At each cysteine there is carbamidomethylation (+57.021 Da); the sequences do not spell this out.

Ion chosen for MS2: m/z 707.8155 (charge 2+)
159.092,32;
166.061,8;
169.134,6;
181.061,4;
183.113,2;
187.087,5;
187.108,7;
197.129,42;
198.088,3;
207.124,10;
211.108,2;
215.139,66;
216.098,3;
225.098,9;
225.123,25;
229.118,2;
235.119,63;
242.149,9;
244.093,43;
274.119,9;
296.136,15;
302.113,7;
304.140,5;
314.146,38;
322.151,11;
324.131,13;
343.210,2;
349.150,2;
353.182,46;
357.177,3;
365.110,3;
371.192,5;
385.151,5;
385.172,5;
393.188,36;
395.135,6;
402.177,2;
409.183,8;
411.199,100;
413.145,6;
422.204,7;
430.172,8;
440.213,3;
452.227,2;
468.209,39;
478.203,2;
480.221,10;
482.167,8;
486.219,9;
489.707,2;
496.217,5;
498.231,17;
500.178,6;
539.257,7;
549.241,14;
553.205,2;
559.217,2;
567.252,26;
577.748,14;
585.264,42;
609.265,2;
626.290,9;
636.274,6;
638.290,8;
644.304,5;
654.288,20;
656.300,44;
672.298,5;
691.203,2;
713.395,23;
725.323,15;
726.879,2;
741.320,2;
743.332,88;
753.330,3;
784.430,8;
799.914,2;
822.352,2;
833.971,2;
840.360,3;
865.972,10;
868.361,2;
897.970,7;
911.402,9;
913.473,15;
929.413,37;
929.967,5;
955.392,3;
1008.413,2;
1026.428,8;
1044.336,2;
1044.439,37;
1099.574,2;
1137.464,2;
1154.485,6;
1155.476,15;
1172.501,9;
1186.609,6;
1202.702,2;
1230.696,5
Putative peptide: EIQDWSASSPHSA
Conf.: very high, 99%
Next best: nothing close
Calculated mass: 1413.6161 Da
Precursor error: +0.3 ppm
Intensity explained: 76%
Backbone bonds with an ion: 9 of 12
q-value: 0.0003
Order not shown by the fragments: E1-I2, H11-A13
Explained peaks: y4 at 411.199, y8 at 743.332, a2 at 215.139, internal PH at 235.119, b3-H2O at 353.182, y7 at 656.300, internal QD at 244.093, y6 at 585.264, b4-H2O at 468.209, y3 at 314.146, y9 at 929.413, y10 at 1044.439, y4-H2O at 393.188, imm. W at 159.092, y6-H2O at 567.252, b2-H2O at 225.123, b5-H2O at 654.288, y5 at 498.231, y8-H2O at 725.323, y11-NH3 at 1155.476, y3-H2O at 296.136, y11-H2O++ at 577.748, internal SPH at 322.151, y5-H2O at 480.221, internal PH-CO at 207.124, y11 at 1172.501, y9-H2O at 911.402, internal IQ at 242.149, b4 at 486.219, internal WS at 274.119, internal HS at 225.098, internal QDW at 430.172, y7-H2O at 638.290, internal SSPH at 409.183, y10-H2O at 1026.428, internal DW at 302.113, y11-H2O at 1154.485, a5 at 644.304, b3 at 371.192, internal SPH-H2O at 304.140, b5 at 672.298, internal IQD at 357.177, internal QD-CO at 216.098, b6-H2O at 741.320

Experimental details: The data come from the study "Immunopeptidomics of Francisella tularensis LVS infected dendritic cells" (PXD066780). Undigested sample; no protease applied. The instrument used was Q Exactive.